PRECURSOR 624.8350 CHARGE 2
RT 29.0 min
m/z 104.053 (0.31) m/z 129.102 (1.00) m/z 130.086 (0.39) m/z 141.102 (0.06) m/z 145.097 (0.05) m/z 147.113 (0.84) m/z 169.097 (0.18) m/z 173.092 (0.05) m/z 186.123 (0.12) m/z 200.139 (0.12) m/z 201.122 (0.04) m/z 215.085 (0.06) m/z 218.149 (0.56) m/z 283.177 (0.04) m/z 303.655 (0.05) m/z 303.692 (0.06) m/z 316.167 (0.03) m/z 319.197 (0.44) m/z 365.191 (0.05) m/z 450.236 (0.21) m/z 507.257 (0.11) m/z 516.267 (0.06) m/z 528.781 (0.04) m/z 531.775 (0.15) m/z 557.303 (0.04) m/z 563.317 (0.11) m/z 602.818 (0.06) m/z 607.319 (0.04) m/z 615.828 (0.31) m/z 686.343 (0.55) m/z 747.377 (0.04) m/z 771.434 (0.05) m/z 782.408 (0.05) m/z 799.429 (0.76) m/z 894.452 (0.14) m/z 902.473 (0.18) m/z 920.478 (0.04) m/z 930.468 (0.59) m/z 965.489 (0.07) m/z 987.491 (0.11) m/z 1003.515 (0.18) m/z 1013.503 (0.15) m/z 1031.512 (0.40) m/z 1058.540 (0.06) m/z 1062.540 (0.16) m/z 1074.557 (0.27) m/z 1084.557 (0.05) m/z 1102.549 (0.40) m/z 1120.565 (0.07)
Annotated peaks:
y_1: 147.113
y_2: 218.149
y_3: 319.197
y_4: 450.236
y_5: 563.317
y_8: 920.478
b_2: 173.092
b_5: 557.303
b_6: 686.343
b_7: 799.429
b_8: 930.468
b_9: 1031.512
b_9 2+: 516.267
b_10: 1102.549
y_1-H2O: 129.102
y_1-NH3: 130.086
y_2-H2O: 200.139
y_2-NH3: 201.122
y_8-H2O: 902.473
b_7-NH3: 782.408
b_9-H2O: 1013.503
b_9-H2O 2+: 507.257
a_2: 145.097
a_7: 771.434
a_9: 1003.515
a_10: 1074.557
prec-H2O 2+: 615.828
immonium M: 104.053
Interpretation: ATRVEEIMTAK (99%)
Molecular formula: C52H93N15O18S | Calculated monoisotopic mass: 1247.6544 Da | Error: +0.9 ppm | Matched intensity: 83% | Bond coverage: 8 of 10 | Neutral mass: 1247.655 Da | Residues the ladder does not order: A1-T2, V4-E5

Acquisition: This sample is of Burkholderia sp. H5.7(2011) origin. Experimental condition: strain: SRS-46; genome: SAMN08567954; material: cells; treatment: untreated (no uranium); dose: 0 µM uranium; time: 1 day; medium: 4 M medium with 0.04% yeast extract. Proteins were digested with trypsin. What were the spectra measured on? Q Exactive.